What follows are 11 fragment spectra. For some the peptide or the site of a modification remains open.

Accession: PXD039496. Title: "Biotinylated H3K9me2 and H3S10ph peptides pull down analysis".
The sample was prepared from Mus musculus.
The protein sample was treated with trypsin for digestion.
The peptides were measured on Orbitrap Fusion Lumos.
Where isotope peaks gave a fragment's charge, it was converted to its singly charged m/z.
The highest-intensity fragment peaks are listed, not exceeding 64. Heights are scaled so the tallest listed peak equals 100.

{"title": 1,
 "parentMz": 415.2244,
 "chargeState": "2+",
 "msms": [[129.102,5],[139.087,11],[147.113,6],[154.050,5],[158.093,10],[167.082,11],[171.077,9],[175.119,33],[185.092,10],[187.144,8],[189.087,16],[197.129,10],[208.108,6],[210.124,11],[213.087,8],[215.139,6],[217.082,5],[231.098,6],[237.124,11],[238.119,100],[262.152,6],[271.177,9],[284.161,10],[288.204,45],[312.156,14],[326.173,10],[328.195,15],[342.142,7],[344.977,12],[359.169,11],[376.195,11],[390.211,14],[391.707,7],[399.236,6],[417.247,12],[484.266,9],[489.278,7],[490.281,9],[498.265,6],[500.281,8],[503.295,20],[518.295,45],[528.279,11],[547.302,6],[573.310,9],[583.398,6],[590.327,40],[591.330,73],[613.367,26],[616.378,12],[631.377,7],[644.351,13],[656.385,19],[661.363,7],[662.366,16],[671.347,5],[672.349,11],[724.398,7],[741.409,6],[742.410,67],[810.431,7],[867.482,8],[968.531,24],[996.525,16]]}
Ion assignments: y1-NH3 = 158.093; a2 = 171.077; y1 = 175.119; y2-NH3 = 271.177; a3 = 284.161; y2 = 288.204; b3 = 312.156; internal-E(-18.01)IT = 326.173; y3-H2O = 399.236; y3 = 417.247; y4-H2O = 500.281; y4 = 518.295; y5-H2O = 613.367; y5 = 631.377; y6-H2O = 724.398; y6 = 742.410
Putative IDs:
1) SE(-18.01)ITELR 0.60
2) SEIT(-18.01)ELR 0.10
3) S(-18.01)EITELR 0.05

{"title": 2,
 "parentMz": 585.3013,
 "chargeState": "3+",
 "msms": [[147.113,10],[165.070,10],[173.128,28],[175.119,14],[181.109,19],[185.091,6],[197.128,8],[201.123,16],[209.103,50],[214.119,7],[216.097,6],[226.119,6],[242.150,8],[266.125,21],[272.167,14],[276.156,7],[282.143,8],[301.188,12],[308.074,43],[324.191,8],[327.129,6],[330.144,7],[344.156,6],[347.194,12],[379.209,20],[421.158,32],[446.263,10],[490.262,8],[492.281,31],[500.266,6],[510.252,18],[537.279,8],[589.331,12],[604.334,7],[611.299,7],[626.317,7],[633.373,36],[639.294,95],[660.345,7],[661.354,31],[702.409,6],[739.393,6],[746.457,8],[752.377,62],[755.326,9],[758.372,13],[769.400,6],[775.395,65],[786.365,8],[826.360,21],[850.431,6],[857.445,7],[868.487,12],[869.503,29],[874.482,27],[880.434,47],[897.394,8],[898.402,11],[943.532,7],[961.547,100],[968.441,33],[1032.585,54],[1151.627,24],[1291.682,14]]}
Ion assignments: y1 = 147.113; internal-GGT = 216.097; b2 = 266.125; y2 = 276.156; internal-NGGT = 330.144; y3 = 347.194; b3 = 379.209; y4 = 446.263; b4 = 510.252; y6 = 604.334; a5 = 611.299; b5 = 639.294; y7 = 661.354; b6 = 752.377; y8-NH3 = 758.372; y8 = 775.395; y9-NH3 = 857.445; b7 = 880.434
Putative IDs:
1) (+57.02)-AHLMEIQVNGGTVAEK 0.50
2) AH(+57.02)LMEIQVNGGTVAEK 0.20

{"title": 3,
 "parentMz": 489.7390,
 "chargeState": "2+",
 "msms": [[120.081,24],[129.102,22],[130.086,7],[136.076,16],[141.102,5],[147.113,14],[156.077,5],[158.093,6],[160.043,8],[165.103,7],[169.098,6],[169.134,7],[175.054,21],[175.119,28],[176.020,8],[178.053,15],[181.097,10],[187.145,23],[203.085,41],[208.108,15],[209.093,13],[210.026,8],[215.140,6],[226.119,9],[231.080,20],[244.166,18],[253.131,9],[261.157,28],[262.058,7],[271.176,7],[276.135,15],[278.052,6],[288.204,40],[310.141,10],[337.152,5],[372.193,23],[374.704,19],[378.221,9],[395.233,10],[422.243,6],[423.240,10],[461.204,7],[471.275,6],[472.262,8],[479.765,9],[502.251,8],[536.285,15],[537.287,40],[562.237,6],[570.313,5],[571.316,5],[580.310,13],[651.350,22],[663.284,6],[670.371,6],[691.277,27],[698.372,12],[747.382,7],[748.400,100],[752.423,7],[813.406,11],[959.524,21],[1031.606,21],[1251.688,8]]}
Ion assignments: immonium Y = 136.076; y1-NH3 = 158.093; y1 = 175.119; a2 = 203.085; b2 = 231.080; y2-NH3 = 271.176; y2 = 288.204; y6^2+ = 374.704; internal-PAYE = 461.204; b5 = 562.237; y4 = 580.310; y5 = 651.350; a6 = 663.284; b6 = 691.277; y6 = 748.400
Putative IDs:
1) M(+15.99)T(-18.01)PAYEIR 0.90
Error: -0.6 ppm | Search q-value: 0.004 | Taxon: Mus musculus

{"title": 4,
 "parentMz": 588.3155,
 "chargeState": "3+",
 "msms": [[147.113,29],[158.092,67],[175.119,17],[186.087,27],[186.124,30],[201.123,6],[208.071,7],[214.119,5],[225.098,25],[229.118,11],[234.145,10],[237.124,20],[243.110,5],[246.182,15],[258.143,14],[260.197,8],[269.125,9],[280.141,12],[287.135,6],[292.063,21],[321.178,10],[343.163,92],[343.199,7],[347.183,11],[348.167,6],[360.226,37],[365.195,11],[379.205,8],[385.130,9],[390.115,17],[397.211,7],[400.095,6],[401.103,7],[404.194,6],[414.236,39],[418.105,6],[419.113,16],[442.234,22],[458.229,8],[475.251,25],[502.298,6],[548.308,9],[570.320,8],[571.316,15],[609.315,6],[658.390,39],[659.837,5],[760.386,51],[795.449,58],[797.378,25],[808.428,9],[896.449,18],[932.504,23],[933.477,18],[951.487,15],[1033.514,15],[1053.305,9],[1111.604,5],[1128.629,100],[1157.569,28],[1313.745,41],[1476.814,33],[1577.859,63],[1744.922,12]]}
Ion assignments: y1 = 147.113; a2 = 158.092; b2 = 186.087; internal-GK = 186.124; internal-VN = 214.119; internal-NQ = 243.110; y2 = 260.197; b3-H2O = 269.125; b3 = 287.135; y4 = 502.298; y6 = 658.390; y7 = 795.449; y8 = 932.504; y10-NH3 = 1111.604; y10 = 1128.629; y12 = 1313.745; y13 = 1476.814; y14 = 1577.859
Putative IDs:
1) (+57.02)-GATYGKPVHHGVNQLK 0.70

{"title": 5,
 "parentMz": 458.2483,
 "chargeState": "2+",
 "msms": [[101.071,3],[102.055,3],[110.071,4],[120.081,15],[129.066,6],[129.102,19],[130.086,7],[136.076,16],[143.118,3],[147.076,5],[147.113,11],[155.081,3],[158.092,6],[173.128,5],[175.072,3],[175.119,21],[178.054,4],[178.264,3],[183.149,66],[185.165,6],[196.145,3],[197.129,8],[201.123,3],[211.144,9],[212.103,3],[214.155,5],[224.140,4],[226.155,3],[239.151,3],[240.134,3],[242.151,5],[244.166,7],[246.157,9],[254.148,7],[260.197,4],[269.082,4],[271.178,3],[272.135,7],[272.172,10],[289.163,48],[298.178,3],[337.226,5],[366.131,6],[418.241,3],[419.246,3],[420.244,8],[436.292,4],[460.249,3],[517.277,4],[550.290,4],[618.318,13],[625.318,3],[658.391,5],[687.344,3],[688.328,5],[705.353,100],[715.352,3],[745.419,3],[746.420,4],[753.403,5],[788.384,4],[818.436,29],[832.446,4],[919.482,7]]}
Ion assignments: y1-NH3 = 158.092; internal-IS-CO = 173.128; y1 = 175.119; a2 = 183.149; internal-IS = 201.123; b2 = 211.144; y2-NH3 = 272.135; y2 = 289.163; b3 = 298.178; y4 = 517.277; y5 = 618.318; y6-H2O = 687.344; y6-NH3 = 688.328; y6 = 705.353; y7 = 818.436
Putative IDs:
1) PISTLDNR 0.99
Error: -0.1 ppm | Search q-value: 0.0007 | Taxon: Mus musculus

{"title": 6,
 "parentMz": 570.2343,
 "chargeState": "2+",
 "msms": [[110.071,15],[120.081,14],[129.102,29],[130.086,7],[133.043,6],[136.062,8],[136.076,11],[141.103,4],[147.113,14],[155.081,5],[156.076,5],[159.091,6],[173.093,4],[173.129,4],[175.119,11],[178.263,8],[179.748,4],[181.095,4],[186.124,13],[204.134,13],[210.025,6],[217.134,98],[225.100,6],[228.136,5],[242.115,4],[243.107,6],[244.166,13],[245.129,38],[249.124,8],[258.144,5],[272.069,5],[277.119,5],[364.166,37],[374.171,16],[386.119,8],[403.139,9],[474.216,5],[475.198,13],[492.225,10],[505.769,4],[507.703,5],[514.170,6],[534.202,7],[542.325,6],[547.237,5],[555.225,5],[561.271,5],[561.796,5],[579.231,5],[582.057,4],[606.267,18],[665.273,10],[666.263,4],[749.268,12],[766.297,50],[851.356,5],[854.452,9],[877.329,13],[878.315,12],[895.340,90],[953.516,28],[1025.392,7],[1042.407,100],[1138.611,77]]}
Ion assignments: immonium F = 120.081; y1-H2O = 129.102; y1-NH3 = 130.086; immonium C(cam) = 133.043; y1 = 147.113; y2-H2O = 186.124; y2 = 204.134; a2 = 217.134; internal-NQ = 243.107; b2 = 245.129; internal-FE-CO = 249.124; internal-FE = 277.119; y3 = 364.166; b3 = 374.171; internal-C(+57.02)NQ = 403.139; y4-H2O = 474.216; y4-NH3 = 475.198; y4 = 492.225; b4 = 534.202; y5 = 606.267; y6-NH3 = 749.268; y6 = 766.297; y7-H2O = 877.329; y7-NH3 = 878.315; y7 = 895.340; y8 = 1042.407
Putative IDs:
1) PFEC(+57.02)NQC(+57.02)GK 0.99
Error: +0.4 ppm | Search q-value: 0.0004

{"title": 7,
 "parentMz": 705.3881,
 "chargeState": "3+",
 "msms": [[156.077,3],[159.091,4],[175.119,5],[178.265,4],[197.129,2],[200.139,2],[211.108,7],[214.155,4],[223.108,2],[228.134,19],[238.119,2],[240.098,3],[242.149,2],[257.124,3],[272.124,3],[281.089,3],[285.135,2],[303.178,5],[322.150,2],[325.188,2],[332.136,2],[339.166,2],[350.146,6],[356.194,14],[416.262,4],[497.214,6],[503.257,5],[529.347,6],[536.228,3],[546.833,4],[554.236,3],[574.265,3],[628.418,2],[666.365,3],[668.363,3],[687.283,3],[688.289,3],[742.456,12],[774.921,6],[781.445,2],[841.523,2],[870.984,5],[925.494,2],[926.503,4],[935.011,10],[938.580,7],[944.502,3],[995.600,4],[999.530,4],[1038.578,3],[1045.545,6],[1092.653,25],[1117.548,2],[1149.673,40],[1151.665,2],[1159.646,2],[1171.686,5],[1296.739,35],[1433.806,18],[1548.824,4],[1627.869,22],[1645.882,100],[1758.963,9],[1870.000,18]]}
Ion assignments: y1 = 175.119; internal-PV = 197.129; a2 = 200.139; b2-NH3 = 211.108; internal-QL-CO = 214.155; b2 = 228.134; internal-QL = 242.149; internal-QQ = 257.124; internal-HF = 285.135; y2 = 303.178; b3-NH3 = 339.166; internal-PN(+0.98)H = 350.146; b3 = 356.194; y3 = 416.262; internal-PN(+0.98)HF = 497.214; y4 = 529.347; y10^2+ = 546.833; internal-PN(+0.98)HFG = 554.236; y5 = 628.418; y6 = 742.456; y14^2+ = 774.921; y7 = 841.523; y8 = 938.580; y9 = 995.600; y18-NH3^2+ = 999.530; y10 = 1092.653; y11 = 1149.673; y12 = 1296.739; y13 = 1433.806; y14 = 1548.824; y15 = 1645.882; y16 = 1758.963; y17-NH3 = 1870.000
Putative IDs:
1) VQQLPN(+0.98)HFGPGPVNVILQR 0.98
Error: -0.4 ppm | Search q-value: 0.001 | Taxon: Mus musculus

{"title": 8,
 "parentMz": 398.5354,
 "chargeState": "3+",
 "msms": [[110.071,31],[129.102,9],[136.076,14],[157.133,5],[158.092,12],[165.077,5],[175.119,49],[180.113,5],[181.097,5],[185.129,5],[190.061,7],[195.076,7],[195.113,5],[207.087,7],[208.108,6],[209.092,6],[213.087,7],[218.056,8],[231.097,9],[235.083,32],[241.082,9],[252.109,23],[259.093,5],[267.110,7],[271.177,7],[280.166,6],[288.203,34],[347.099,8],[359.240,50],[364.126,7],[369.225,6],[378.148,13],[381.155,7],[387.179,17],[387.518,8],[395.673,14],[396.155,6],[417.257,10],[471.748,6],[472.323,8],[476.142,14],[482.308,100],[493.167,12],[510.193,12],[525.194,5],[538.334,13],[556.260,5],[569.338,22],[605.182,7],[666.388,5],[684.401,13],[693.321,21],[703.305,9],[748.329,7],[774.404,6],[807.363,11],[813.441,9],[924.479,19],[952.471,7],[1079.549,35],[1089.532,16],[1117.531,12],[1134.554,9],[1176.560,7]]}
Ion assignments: immonium H = 110.071; internal-AL-CO = 157.133; y1-NH3 = 158.092; y1 = 175.119; internal-AL = 185.129; internal-EE-CO = 231.097; b2-NH3 = 235.083; internal-EE-H2O = 241.082; b2 = 252.109; internal-EE = 259.093; internal-HE = 267.110; y2-NH3 = 271.177; y2 = 288.203; y3 = 359.240; b3-NH3 = 364.126; b3 = 381.155; internal-HEE = 396.155; y8^2+ = 471.748; b4-NH3 = 493.167; b4 = 510.193; internal-HEEE = 525.194; y5-NH3 = 538.334; y6-H2O = 666.388; y6 = 684.401; y7 = 813.441; y8-H2O = 924.479; y9 = 1079.549
Putative IDs:
1) NHEEEIT(-18.01)ALR 0.75
2) NHEEE(-18.01)ITALR 0.10
Taxon: Mus musculus

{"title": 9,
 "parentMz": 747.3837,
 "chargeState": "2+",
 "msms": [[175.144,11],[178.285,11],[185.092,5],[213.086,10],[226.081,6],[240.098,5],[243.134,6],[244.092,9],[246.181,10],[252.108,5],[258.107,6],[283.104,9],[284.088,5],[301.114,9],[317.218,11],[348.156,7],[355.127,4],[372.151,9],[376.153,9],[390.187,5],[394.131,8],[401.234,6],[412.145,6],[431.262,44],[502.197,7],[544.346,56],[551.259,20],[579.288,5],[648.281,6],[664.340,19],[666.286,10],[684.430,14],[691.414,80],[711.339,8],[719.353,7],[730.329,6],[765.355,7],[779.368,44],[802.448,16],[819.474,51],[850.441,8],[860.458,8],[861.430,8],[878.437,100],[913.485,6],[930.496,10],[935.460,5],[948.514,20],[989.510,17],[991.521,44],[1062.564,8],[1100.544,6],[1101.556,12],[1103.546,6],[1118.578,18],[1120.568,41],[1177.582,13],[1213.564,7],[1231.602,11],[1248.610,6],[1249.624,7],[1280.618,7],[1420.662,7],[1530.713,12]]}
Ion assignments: no ion series assigned
Putative IDs: no reliable match

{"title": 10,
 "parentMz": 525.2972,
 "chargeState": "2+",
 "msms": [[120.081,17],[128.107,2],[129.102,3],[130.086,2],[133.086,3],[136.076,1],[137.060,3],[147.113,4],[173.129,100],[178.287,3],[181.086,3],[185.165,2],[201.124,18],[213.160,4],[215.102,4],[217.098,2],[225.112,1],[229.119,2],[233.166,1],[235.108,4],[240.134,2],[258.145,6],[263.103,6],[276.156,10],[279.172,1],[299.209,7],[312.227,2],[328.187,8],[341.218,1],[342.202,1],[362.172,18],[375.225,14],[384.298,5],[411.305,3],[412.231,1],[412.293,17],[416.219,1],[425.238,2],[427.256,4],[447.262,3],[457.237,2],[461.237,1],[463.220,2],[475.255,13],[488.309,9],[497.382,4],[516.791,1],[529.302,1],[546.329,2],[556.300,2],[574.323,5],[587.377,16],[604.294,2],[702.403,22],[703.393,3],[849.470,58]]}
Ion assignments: immonium F = 120.081; y1-H2O = 129.102; y1-NH3 = 130.086; y1 = 147.113; a2 = 173.129; internal-VL-CO = 185.165; b2 = 201.124; internal-VL = 213.160; internal-DV = 215.102; internal-VE = 229.119; internal-FD-CO = 235.108; y2-H2O = 258.145; internal-FD = 263.103; y2 = 276.156; internal-VLV = 312.227; internal-DVL = 328.187; internal-LVE = 342.202; internal-FDV = 362.172; y3 = 375.225; y7^2+ = 425.238; internal-DVLV = 427.256; b4 = 463.220; internal-LFDV = 475.255; y4 = 488.309; y5 = 587.377; y6 = 702.403; y7 = 849.470
Putative IDs:
1) SLFDVLVEK 0.99
Error: -0.6 ppm | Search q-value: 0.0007 | Taxon: Mus musculus | Termini: one end was not made by the enzyme

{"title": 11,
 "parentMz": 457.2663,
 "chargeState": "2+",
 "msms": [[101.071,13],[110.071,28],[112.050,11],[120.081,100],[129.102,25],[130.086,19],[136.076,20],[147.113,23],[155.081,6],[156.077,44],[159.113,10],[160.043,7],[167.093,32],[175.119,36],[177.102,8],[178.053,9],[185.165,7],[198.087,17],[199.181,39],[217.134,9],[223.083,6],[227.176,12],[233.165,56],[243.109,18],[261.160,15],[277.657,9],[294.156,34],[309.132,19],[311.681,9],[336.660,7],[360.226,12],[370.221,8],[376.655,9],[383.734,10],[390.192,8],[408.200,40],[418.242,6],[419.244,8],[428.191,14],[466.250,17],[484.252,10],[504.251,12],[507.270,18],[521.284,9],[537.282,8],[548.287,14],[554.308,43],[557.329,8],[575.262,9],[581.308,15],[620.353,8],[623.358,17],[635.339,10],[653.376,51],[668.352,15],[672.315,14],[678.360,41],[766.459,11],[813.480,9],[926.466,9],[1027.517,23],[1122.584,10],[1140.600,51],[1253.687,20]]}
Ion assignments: immonium H = 110.071; immonium F = 120.081; y1-H2O = 129.102; y1-NH3 = 130.086; y1 = 147.113; a2 = 233.165; b2 = 261.160; b4^2+ = 277.657; b3 = 360.226; y6^2+ = 383.734; internal-VH(+57.02)N = 408.200; internal-VH(+57.02)NV = 507.270; internal-LVH(+57.02)N = 521.284; y4-NH3 = 537.282; b4 = 554.308; y5 = 653.376; b5 = 668.352; y6 = 766.459
Putative IDs:
1) FLVH(+57.02)NVK 0.75